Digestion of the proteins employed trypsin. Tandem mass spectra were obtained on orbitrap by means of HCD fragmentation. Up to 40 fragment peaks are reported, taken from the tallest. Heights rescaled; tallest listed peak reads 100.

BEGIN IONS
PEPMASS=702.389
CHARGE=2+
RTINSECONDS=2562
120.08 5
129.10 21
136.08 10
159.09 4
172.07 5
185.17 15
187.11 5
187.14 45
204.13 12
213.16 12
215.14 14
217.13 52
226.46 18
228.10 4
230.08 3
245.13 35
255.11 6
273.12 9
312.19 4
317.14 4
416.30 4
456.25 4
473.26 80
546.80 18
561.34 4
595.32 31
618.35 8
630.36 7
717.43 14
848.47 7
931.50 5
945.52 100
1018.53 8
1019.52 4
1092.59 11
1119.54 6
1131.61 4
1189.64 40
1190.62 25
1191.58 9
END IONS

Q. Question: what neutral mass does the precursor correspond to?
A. The value is 1402.763 Da, the product of (m/z − 1.00728) and 2.

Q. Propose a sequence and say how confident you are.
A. TLPFPMVSDLKR
Reliability: confident, 99%

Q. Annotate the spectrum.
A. 120.08 immonium F, 187.11 VS internal, 187.14 a2, 215.14 b2, 217.13 PF-CO internal, 245.13 PF internal, 312.19 b3, 416.30 y3, 473.26 y8^2, 546.80 y9^2, 595.32 y10^2, 618.35 y5, 717.43 y6, 848.47 y7, 945.52 y8, 1092.59 y9, 1189.64 y10

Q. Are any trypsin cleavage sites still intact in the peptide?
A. 1 missed: after K11.

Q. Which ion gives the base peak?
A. That peak, m/z 945.52, is y8: the last 8 residues (PMVSDLKR), charge 1+.

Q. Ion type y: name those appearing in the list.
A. y3, y5, y6, y7, y8, y9 and y10.

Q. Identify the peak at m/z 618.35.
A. The signal at m/z 618.35 corresponds to y5, namely the last 5 residues (SDLKR), charge 1+.